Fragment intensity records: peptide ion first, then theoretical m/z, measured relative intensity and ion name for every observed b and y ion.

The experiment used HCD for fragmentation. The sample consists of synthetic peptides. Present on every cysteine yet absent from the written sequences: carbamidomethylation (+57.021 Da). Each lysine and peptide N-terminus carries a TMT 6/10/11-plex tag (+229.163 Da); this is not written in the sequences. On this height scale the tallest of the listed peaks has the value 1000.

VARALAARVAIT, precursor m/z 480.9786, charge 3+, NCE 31
120.066;615 = y1
233.150;231 = y2
278.692;1000 = b3^2
314.211;231 = b4^2
329.239;77 = b1
370.753;77 = b5^2
400.276;115 = b2
406.271;154 = b6^2
441.790;115 = b7^2
519.840;115 = b8^2
556.849;231 = y11^2
604.893;154 = b10^2
630.393;269 = y6
701.430;577 = y7
814.515;192 = y8
885.552;308 = y9

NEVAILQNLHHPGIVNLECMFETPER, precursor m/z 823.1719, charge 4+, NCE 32
175.119;134 = y1
304.162;15 = y2
401.214;448 = y3
473.256;75 = b2
502.262;612 = y4
535.226;75 = y8^2
551.641;269 = b13^3
572.324;119 = b3
589.335;328 = b14^3
622.358;269 = b15^3
631.305;627 = y5
643.361;418 = b4
660.372;1000 = b16^3
681.391;224 = b10^2
698.067;299 = b17^3
741.081;313 = b18^3
749.920;597 = b11^2
756.445;522 = b5
778.373;985 = y6
794.425;209 = b19^3
798.446;30 = b12^2
826.957;134 = b13^2
869.529;328 = b6
883.499;358 = b14^2
896.424;15 = y15^2
909.413;582 = y7
933.033;358 = b15^2
990.055;478 = b16^2
997.588;60 = b7
1046.597;134 = b17^2
1069.444;911 = y8
1111.118;269 = b18^2
1111.631;612 = b8
1191.134;60 = b19^2
1198.487;403 = y9
1211.076;15 = y20^2
1224.715;90 = b9
1256.654;30 = b20^2
1311.571;90 = y10
1361.774;60 = b10
1425.614;75 = y11
1498.833;60 = b11
1524.682;15 = y12

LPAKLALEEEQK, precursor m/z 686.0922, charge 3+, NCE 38
343.254;660 = b1
376.276;150 = y1
434.805;70 = b4^2
491.347;150 = b5^2
504.334;150 = y2
526.865;240 = b6^2
583.407;140 = b7^2
633.377;150 = y3
647.929;160 = b8^2
712.450;110 = b9^2
762.419;170 = y4
773.466;50 = y9^2
776.971;80 = b10^2
808.985;60 = y10^2
841.000;60 = b11^2
857.511;1000 = y11^2
891.462;170 = y5
1004.546;130 = y6
1075.583;90 = y7
1188.667;60 = y8

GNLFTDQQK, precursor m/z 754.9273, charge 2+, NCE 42
287.192;380 = b1
376.276;550 = y1
401.235;1000 = b2
504.334;250 = y2
514.319;590 = b3
632.393;360 = y3
661.387;300 = b4
747.420;100 = y4
762.435;100 = b5
848.468;110 = y5
877.462;400 = b6
995.536;70 = y6
1005.520;100 = b7
1108.620;20 = y7
1133.579;30 = b8
1222.663;10 = y8

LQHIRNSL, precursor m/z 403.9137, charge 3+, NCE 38
110.071;1000 = immonium H
132.102;100 = y1
219.134;30 = y2
304.690;120 = b3^2
333.177;10 = y3
343.254;610 = b1
361.232;20 = b4^2
370.214;40 = y6^2
439.282;80 = b5^2
471.313;720 = b2
489.278;430 = y4
496.304;80 = b6^2
539.820;20 = b7^2
602.362;370 = y5
608.372;190 = b3
721.456;30 = b4
739.421;90 = y6
867.480;10 = y7

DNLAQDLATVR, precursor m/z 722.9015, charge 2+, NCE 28
175.119;320 = y1
274.187;40 = y2
345.197;250 = b1
375.235;40 = y3
446.272;50 = y4
459.240;110 = b2
559.356;1000 = y5
572.324;150 = b3
643.361;140 = b4
674.383;50 = y6
771.420;70 = b5
802.442;70 = y7
873.479;120 = y8
886.447;830 = b6
986.563;50 = y9
999.531;70 = b7
1070.568;110 = b8
1100.606;140 = y10
1171.616;70 = b9

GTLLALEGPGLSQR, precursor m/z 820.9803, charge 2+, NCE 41
175.119;480 = y1
287.192;280 = b1
303.178;90 = y2
388.239;710 = b2
390.210;100 = y3
501.323;830 = b3
503.294;50 = y4
560.315;40 = y5
614.407;870 = b4
685.445;1000 = b5
714.389;910 = y7
798.529;350 = b6
843.432;160 = y8
927.571;290 = b7
956.516;190 = y9
984.593;230 = b8
1027.553;320 = y10
1138.667;70 = b10
1140.637;190 = y11
1251.751;10 = b11
1253.721;110 = y12
1354.769;50 = y13

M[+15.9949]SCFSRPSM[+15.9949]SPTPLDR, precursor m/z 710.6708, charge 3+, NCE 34
175.119;1000 = y1
290.146;23 = y2
377.206;45 = b1
500.283;136 = y4
507.739;182 = b6^2
558.771;68 = y10^2
624.268;45 = b3
636.822;45 = y11^2
673.299;45 = b9^2
680.338;114 = y12^2
698.383;250 = y6
716.815;68 = b10^2
771.337;23 = b4
785.415;114 = y7
815.865;91 = b12^2
833.887;114 = y14^2
877.403;91 = y15^2
978.447;91 = b15^2
1116.535;45 = y10

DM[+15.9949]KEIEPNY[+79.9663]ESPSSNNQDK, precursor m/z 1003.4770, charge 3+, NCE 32
345.197;410 = b1
376.276;920 = y1
425.249;60 = b3^2
489.770;220 = b4^2
491.303;370 = y2
546.312;410 = b5^2
559.786;740 = y8^2
603.302;220 = y9^2
610.833;1000 = b6^2
619.361;240 = y3
659.360;80 = b7^2
716.381;260 = b8^2
733.404;280 = y4
837.896;240 = b9^2
847.447;260 = y5
894.886;440 = y13^2
902.417;520 = b10^2
934.479;320 = y6
945.933;340 = b11^2
978.533;80 = b4
1021.511;210 = y7
1091.617;180 = b5
1118.564;960 = y8
1138.513;50 = b15^2
1205.596;480 = y9
1220.660;450 = b6
1317.078;70 = b18^2
1334.639;200 = y10
1788.764;190 = y13